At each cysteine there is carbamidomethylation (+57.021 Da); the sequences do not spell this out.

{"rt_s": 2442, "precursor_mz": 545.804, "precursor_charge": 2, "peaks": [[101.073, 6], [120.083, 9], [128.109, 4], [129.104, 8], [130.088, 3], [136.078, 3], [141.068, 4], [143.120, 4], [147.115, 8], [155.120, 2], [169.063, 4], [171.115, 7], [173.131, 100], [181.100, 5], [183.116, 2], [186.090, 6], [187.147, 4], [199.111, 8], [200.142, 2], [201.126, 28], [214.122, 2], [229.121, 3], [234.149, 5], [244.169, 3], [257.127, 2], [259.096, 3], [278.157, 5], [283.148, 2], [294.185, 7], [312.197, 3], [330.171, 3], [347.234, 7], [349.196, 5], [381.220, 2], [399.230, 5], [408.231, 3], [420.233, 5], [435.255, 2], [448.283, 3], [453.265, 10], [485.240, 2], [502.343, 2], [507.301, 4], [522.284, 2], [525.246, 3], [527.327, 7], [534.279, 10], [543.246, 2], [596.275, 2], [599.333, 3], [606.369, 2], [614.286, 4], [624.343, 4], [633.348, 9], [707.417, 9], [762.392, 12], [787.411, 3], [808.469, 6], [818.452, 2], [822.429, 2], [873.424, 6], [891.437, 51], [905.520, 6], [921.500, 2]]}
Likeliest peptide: ANPTTVVNFK
ID confidence: 0.90
Not ruled out: n/a
Chemical formula: C49H79N13O15 | Monoisotopic mass: 1089.5819 Da | Share of listed intensity explained: 20% | Backbone bonds with an ion: 8 of 9 | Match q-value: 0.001 | Protein's organism: Brochothrix thermosphacta | Neutral mass: 1089.593 Da
Explained peaks:
ion	m/z
imm(F)	120.08
y1-H2O	129.10
y1-NH3	130.09
y1	147.12
b2-NH3	169.06
b2	186.09
b3	283.15
y2	294.19
y3	408.23
y8 2+	453.27
b5	485.24
y4	507.30
y5	606.37
y6	707.42
y7	808.47
y8	905.52

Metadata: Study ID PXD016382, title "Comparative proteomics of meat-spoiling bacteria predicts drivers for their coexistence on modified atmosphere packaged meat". The sample: material: bacterial cells; medium: meat simulation medium; time: exponential growth phase. Digestion was done with trypsin. Setup: Q Exactive HF-X, HCD.